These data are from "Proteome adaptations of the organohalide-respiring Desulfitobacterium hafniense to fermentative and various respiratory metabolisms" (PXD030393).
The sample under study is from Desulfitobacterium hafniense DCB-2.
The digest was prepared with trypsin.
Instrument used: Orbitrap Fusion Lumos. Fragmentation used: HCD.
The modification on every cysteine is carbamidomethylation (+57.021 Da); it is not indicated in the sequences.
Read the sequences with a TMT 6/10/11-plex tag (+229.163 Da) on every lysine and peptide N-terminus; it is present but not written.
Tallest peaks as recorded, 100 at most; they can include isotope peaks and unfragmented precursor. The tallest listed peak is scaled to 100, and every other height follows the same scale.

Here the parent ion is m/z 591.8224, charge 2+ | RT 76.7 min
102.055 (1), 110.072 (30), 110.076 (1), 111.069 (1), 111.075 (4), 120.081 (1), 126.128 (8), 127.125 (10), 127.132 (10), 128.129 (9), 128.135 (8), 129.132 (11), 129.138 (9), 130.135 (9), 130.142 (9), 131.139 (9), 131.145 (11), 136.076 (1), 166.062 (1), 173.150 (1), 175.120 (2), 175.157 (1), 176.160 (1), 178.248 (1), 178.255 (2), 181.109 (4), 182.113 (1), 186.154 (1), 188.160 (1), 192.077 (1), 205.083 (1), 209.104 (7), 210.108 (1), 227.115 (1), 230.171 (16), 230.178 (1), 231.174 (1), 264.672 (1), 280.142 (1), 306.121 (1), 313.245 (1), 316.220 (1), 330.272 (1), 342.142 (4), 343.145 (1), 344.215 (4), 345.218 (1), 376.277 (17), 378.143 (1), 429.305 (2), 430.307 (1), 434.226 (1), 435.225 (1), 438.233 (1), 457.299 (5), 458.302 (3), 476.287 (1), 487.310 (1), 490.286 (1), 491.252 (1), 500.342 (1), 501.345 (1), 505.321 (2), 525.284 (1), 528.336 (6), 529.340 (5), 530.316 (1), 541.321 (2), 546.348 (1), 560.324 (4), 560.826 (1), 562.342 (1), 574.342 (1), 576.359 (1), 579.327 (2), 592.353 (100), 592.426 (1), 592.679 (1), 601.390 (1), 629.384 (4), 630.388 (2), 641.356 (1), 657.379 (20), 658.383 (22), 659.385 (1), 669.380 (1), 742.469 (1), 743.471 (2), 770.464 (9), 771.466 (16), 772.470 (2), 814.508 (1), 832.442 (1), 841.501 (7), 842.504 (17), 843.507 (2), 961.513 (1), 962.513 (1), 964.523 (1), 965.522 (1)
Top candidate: NLAELAHAD (99%)
Chemical formula: C48[13C]4H84N13[15N]O17 | Monoisotopic mass: 1181.6243 Da | Explained intensity: 48% | Protein match: 2-succinylbenzoate--CoA ligase (menE, B8FTZ1) | Organism: Desulfitobacterium hafniense | Neutral mass: 1181.630 Da
Assignments: 102.06: immonium E | 110.07: immonium H | 111.08: immonium H iso1 | 126.13: reporter | 127.13: reporter | 127.13: reporter | 128.13: reporter | 128.14: reporter | 129.13: reporter | 129.14: reporter | 130.14: reporter | 130.14: reporter | 131.14: reporter | 131.15: reporter | 205.08: y2 | 230.17: cleaved tag | 231.17: cleaved tag iso1 | 280.14: internal AHA | 316.22: a1 | 342.14: y3 | 343.15: y3 iso1 | 344.22: b1 | 345.22: b1 iso1 | 429.31: a2 | 430.31: a2 iso1 | 457.30: b2 | 458.30: b2 iso1 | 500.34: a3 | 528.34: b3 | 629.38: a4 | 630.39: a4 iso1 | 657.38: b4 | 742.47: a5 | 770.46: b5 | 841.50: b6